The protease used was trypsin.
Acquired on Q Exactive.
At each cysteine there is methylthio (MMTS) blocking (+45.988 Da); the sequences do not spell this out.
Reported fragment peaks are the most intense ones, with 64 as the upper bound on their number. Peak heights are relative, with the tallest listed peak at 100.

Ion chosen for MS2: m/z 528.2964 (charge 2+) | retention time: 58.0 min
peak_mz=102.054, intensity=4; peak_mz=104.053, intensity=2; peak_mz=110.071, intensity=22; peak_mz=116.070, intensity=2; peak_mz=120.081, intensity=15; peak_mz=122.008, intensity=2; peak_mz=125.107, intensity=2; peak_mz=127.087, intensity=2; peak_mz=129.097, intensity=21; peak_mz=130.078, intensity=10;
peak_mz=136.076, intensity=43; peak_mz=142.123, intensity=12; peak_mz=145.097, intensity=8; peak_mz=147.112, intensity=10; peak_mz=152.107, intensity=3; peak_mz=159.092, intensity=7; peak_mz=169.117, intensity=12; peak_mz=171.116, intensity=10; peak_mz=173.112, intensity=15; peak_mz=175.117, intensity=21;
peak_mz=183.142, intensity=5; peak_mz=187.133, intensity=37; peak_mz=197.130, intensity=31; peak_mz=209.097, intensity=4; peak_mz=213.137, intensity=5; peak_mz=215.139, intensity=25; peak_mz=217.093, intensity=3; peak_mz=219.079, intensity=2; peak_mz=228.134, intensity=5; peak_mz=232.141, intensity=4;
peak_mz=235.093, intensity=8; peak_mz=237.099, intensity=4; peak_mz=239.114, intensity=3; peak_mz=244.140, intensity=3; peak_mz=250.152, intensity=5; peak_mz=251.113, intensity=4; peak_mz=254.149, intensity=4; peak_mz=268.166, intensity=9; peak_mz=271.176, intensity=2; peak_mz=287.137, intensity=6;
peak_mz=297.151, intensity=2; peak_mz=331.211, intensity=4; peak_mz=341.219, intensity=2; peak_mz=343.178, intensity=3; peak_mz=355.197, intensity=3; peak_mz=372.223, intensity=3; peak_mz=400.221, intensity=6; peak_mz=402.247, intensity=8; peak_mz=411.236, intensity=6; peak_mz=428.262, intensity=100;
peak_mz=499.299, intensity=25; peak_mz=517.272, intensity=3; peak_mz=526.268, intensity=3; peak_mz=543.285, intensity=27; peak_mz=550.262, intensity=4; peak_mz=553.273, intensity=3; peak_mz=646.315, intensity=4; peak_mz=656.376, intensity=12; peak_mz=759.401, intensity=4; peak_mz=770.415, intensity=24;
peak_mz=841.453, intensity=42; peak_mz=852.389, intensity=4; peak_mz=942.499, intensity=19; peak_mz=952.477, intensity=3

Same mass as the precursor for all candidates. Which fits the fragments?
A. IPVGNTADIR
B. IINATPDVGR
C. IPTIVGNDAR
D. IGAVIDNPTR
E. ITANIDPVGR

Which one? E, ITANIDPVGR.

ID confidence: 99%
Annotation: 175.117 y1+ +R | 232.141 y2+ +G | 331.211 y3+ +V | 428.262 y4+ +P | 543.285 y5+ +D | 656.376 y6+ +I | 770.415 y7+ +N | 841.453 y8+ +A | 942.499 y9+ +T | 215.139 b2+ +IT | 400.221 b4+ +AN | 411.236 y4-NH3+ | 526.268 y5-NH3+ | 197.130 b2-H2O+ | 268.166 b3-H2O+ | 372.223 a4+ | 228.134 NI internal | 254.149 PVG internal | 287.137 TAN internal